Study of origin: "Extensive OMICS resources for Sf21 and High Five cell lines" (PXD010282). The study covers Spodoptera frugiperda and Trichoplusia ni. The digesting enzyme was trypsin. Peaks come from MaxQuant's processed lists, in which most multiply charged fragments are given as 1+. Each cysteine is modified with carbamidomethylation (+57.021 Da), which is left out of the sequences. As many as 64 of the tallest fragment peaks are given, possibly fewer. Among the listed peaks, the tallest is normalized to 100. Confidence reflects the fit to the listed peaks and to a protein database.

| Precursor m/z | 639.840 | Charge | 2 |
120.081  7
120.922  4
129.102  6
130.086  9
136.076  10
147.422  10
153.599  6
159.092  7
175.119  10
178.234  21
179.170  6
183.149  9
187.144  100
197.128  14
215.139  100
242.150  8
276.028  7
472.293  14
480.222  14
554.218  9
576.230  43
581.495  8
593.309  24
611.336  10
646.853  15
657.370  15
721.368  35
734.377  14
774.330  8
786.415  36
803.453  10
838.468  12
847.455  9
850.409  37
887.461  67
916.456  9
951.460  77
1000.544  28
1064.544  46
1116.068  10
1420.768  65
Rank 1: TLLTEQITM[Oxidation]GR
Estimated confidence: confident
Chemical formula: C53H95N15O19S; Monoisotopic mass: 1277.6649 Da; Backbone bonds with an ion: 7 of 10; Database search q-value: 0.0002; Organism: Trichoplusia ni; Neutral mass: 1277.665 Da
Ion assignments:
- 175.119: y1 +R
- 480.222: y4 +TM[Oxidation]G
- 593.309: y5 +I
- 721.368: y6 +Q
- 850.409: y7 +E
- 951.460: y8 +T
- 1064.544: y9 +L
- 215.139: b2 +TL
- 657.370: y6-CH4SO
- 786.415: y7-CH4SO
- 887.461: y8-CH4SO
- 1000.544: y9-CH4SO
- 197.128: b2-H2O
- 187.144: a2
- 242.150: int. QI